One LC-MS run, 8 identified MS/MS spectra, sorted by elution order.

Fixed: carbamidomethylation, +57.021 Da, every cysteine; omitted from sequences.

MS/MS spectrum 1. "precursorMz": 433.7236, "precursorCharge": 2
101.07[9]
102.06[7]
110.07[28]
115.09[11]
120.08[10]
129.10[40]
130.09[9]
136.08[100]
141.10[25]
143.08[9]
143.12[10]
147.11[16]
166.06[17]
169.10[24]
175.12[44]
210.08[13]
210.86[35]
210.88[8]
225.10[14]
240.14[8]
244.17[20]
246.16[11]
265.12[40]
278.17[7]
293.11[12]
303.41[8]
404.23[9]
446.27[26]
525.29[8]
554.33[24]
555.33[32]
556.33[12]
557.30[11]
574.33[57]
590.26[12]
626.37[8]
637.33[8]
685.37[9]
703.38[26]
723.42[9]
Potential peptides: {"YEQTVAR": "98%"}
Error: +3.8 ppm
Explained peaks: 101.07: imm(Q) | 102.06: imm(E) | 136.08: imm(Y) | 175.12: y1 | 246.16: y2 | 265.12: a2 | 293.11: b2 | 446.27: y4 | 557.30: y5-NH3 | 574.33: y5 | 685.37: y6-H2O | 703.38: y6

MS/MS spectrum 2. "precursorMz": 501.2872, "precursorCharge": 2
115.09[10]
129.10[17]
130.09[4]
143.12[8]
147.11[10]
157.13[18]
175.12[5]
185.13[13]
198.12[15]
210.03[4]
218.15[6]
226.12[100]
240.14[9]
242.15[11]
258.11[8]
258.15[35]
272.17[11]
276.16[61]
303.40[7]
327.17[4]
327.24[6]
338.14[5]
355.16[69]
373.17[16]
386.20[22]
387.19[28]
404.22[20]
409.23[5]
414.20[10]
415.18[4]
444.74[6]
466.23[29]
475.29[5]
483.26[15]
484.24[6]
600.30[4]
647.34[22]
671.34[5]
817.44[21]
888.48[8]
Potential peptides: {"LAGIGDKEAK": "99%"}
Error: +4.5 ppm
Explained peaks: 129.10: y1-H2O | 130.09: y1-NH3 | 147.11: y1 | 157.13: a2 | 185.13: b2 | 218.15: y2 | 242.15: b3 | 409.23: y8++ | 444.74: y9++ | 475.29: y4 | 647.34: y6 | 817.44: y8 | 888.48: y9

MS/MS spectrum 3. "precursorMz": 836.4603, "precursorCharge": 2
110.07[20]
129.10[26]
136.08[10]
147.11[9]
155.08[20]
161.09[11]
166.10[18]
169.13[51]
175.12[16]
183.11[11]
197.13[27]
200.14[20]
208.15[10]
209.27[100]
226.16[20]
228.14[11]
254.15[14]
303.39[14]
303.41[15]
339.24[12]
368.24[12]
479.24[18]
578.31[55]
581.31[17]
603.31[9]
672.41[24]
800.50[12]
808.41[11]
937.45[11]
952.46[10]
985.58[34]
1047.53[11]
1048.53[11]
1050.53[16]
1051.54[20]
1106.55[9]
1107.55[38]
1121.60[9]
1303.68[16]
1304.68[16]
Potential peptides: {"ALMEEIGQKPVTLSR": "90%"}
Error: +2.1 ppm
Explained peaks: 175.12: y1 | 672.41: y6 | 800.50: y7 | 985.58: y9

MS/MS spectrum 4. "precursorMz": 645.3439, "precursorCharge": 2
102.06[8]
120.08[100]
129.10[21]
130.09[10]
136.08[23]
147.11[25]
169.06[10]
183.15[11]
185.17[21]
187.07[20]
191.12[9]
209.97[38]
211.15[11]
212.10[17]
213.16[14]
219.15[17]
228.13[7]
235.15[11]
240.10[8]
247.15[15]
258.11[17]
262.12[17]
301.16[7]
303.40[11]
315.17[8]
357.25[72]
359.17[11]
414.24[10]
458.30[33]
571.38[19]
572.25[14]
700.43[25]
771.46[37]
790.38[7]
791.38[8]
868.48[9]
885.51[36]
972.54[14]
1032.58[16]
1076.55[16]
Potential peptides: {"EGAFNAEITPIK": "99%"}
Error: +5.4 ppm
Explained peaks: 102.06: a1 | 120.08: imm(F) | 129.10: y1-H2O | 130.09: y1-NH3 | 147.11: y1 | 169.06: b2-H2O | 183.15: internal-PI-CO | 187.07: b2 | 211.15: internal-PI | 240.10: b3-H2O | 258.11: b3 | 262.12: internal-FN | 357.25: y3 | 458.30: y4 | 571.38: y5 | 572.25: b6-H2O | 700.43: y6 | 771.46: y7 | 868.48: y8-NH3 | 885.51: y8 | 1032.58: y9

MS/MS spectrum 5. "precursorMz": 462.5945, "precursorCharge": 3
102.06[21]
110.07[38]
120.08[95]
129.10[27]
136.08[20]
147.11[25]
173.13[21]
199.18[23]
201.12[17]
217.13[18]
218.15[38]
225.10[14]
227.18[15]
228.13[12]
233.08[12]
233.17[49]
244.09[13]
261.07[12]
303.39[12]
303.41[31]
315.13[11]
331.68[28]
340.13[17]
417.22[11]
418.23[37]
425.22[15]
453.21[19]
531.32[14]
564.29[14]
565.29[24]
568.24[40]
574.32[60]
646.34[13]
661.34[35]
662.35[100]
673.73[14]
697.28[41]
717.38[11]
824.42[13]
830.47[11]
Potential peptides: {"QGASVILADLPSSK": "90%"}
Error: +3.9 ppm
Explained peaks: 129.10: y1-H2O | 147.11: y1 | 418.23: y4 | 425.22: b5-H2O | 531.32: y5 | 646.34: y6 | 717.38: y7 | 830.47: y8

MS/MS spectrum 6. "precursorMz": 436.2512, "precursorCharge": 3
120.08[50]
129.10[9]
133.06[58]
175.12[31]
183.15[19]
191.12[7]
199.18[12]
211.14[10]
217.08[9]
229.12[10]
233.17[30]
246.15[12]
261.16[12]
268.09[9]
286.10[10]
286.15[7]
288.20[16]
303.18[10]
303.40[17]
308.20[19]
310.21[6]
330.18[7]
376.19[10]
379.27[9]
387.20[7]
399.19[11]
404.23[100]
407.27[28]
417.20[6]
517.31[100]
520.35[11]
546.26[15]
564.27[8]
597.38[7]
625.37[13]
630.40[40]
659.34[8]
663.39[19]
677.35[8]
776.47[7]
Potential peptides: {"FIDTSLLITQR": "99%"}
Error: +1.9 ppm
Explained peaks: 120.08: imm(F) | 175.12: y1 | 217.08: internal-DT | 229.12: internal-ID | 233.17: a2 | 261.16: b2 | 286.15: y2-NH3 | 303.18: y2 | 376.19: b3 | 387.20: y3-NH3 | 404.23: y3 | 417.20: internal-IDTS | 517.31: y4 | 546.26: b5-H2O | 564.27: b5 | 630.40: y5 | 659.34: b6-H2O | 677.35: b6

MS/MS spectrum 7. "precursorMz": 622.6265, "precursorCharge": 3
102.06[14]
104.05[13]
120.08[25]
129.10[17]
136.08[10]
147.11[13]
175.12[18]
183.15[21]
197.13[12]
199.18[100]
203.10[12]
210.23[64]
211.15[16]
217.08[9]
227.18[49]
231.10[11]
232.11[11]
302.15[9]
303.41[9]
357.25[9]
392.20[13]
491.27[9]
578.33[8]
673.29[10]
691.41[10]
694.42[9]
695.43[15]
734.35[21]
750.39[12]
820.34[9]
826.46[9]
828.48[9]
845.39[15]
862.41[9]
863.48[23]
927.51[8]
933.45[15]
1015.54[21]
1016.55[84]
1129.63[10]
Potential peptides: {"TESEMIELAQNEVNMK": "99%"}
Error: +1.6 ppm
Explained peaks: 102.06: imm(E) | 104.05: imm(M) | 129.10: y1-H2O | 147.11: y1 | 203.10: a2 | 231.10: b2 | 392.20: y3 | 491.27: y4 | 673.29: b6-H2O | 734.35: y6 | 820.34: b7 | 845.39: y7-NH3 | 862.41: y7 | 933.45: y8

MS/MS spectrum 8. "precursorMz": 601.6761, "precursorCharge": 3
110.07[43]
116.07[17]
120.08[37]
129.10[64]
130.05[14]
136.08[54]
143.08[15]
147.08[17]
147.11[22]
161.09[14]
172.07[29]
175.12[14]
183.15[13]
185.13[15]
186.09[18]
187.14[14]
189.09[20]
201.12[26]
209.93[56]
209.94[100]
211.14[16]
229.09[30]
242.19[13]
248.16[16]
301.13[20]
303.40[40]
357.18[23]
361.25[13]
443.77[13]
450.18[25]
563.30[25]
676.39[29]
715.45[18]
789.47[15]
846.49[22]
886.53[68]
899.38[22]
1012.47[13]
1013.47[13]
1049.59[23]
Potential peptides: {"NGGVGQLKYPLLSDLTK": "99%"}
Error: +7.0 ppm
Explained peaks: 116.07: y2-NH3++ | 129.10: y1-H2O | 136.08: imm(Y) | 147.11: y1 | 172.07: b2 | 229.09: b3 | 248.16: y2 | 361.25: y3 | 443.77: y8++ | 563.30: y5 | 676.39: y6 | 789.47: y7 | 886.53: y8 | 1049.59: y9

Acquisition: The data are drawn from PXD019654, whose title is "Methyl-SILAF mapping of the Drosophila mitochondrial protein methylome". Source organism: Drosophila melanogaster. The sample was digested using trypsin. The spectra were recorded with HCD fragmentation.